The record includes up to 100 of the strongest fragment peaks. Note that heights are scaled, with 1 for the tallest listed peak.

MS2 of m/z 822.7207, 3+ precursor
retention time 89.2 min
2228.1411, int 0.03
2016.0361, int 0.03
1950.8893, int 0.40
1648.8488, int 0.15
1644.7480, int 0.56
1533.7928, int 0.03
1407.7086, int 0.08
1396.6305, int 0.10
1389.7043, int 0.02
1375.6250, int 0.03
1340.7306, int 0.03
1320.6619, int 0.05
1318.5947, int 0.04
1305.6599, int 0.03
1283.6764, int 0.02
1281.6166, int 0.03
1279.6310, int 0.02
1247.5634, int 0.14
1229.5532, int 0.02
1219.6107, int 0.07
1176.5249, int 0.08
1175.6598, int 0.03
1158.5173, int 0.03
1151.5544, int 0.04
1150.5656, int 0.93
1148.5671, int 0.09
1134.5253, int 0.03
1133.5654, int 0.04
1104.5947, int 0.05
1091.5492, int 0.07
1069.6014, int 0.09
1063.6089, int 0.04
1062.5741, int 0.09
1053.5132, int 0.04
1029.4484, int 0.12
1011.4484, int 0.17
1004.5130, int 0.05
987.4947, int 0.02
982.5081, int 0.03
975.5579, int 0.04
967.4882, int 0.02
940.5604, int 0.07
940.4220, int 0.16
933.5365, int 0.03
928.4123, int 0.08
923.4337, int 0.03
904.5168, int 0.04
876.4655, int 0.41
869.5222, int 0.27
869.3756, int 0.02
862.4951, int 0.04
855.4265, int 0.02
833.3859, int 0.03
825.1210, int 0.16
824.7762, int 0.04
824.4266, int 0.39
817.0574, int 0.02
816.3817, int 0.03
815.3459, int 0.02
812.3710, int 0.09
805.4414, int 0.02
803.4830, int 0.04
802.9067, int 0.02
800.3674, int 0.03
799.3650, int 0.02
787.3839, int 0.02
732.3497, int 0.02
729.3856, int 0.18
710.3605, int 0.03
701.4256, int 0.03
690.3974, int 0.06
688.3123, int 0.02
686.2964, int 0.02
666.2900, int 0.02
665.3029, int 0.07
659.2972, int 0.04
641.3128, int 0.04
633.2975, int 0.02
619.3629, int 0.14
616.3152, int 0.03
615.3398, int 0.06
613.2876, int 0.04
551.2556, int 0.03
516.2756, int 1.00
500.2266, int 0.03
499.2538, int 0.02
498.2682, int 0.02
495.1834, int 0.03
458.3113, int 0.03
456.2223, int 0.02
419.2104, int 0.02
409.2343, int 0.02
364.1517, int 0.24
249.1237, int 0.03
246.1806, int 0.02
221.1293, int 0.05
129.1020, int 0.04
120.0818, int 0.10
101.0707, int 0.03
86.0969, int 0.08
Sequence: LPDASEWETFAAGSQFNVPANSK - 99%
Calculated monoisotopic mass: 2465.1499 Da
Error: -3.9 ppm
Cleavages seen: 13 of 22
Precursor neutral mass: 2465.140 Da
Order taken from the database: L1-E6, P19-K23
Matched peaks: 86.0969 (immonium L/I), 101.0707 (immonium Q), 120.0818 (immonium F), 129.1020 (y_1-H2O+), 498.2682 (y_5-H2O+), 499.2538 (y_5-NH3+), 516.2756 (y_5+), 613.2876 (b_6+), 615.3398 (y_6+), 710.3605 (y_14-H2O++), 729.3856 (y_7+), 799.3650 (b_7+), 817.0574 (prec-NH3+++), 876.4655 (y_8+), 928.4123 (b_8+), 987.4947 (y_9-NH3+), 1004.5130 (y_9+), 1011.4484 (b_9-H2O+), 1029.4484 (b_9+), 1091.5492 (y_10+), 1148.5671 (y_11+), 1158.5173 (b_10-H2O+), 1176.5249 (b_10+), 1219.6107 (y_12+), 1229.5532 (b_11-H2O+), 1247.5634 (b_11+), 1318.5947 (b_12+), 1375.6250 (b_13+), 1950.8893 (b_18+)
Likely co-fragmented peptide: TFDMPLQFNNFRD, 2+, precursor 822.88. Ions: 249.1237 (b_2+), 364.1517 (b_3+), 551.2556 (y_4+), 665.3029 (y_5+), 812.3710 (y_6+), 833.3859 (b_7+), 940.4220 (y_7+), 1053.5132 (y_8+), 1150.5656 (y_9+), 1396.6305 (y_11+)

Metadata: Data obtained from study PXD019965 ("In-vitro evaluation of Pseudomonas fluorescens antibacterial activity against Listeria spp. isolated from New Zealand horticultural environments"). This sample is of Pseudomonas fluorescens origin. Pseudomonas fluorescens isolates from an apple packhouse that inhibit Listeria on solid media were profiled by whole-cell lysate proteomics to compare secretion system proteins, especially the type VI secretion system, among strains. Four strains were analysed. Experimental condition: material: cells; medium: BHI broth; time: 24 h growth; extract: whole-cell lysate, tryptic digest. Proteolysis: trypsin. The experiment used TripleTOF 6600 as its mass spectrometer.